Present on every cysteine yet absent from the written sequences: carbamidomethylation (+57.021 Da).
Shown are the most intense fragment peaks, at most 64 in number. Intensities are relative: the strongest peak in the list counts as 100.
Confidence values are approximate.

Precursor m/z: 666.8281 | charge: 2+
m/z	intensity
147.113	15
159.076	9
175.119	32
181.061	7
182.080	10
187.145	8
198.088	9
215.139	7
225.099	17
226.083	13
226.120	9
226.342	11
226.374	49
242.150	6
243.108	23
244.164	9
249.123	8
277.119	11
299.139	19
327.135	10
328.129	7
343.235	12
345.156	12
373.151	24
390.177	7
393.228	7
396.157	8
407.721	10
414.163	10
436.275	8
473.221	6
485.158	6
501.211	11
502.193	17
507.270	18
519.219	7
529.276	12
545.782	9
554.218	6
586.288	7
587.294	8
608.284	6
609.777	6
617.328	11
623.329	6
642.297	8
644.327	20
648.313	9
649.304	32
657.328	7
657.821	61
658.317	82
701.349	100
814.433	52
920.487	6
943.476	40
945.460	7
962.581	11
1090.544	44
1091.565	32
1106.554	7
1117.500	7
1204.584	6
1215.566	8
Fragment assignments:
y(1) 175.119
y(3) 393.228
y(4) 507.270
y(5) 644.327
y(6) 701.349
y(7) 814.433
y(7)++ 407.721
y(8) 943.476
y(9) 1090.544
y(9)++ 545.782
y(10) 1204.584
b(2) 243.108
b(3) 390.177
b(4) 519.219
b(2)-H2O 225.099
b(2)-NH3 226.083
b(3)-NH3 373.151
b(4)-H2O 501.211
b(4)-NH3 502.193
precursor-H2O++ 657.821
precursor-NH3++ 658.317
int(FE-CO) 249.123
int(FE) 277.119
Match: QNFEIGHNFAR (prob. 99%)
Modifications: none
Formula: C59H85N19O17
Calculated mass: 1331.6371 Da
Precursor mass error: +3.4 ppm
Backbone bonds with an ion: 9 of 10
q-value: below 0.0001
Source protein: Dedicator of cytokinesis protein 6 (DOCK6, Q96HP0)
Neutral mass: 1331.642 Da
Order taken from the database: F9-A10

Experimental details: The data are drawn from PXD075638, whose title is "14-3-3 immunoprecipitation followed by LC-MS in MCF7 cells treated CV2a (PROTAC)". The sample derives from Homo sapiens. Digestion protease: trypsin. Spectra were recorded on Orbitrap Exploris 480 using HCD fragmentation.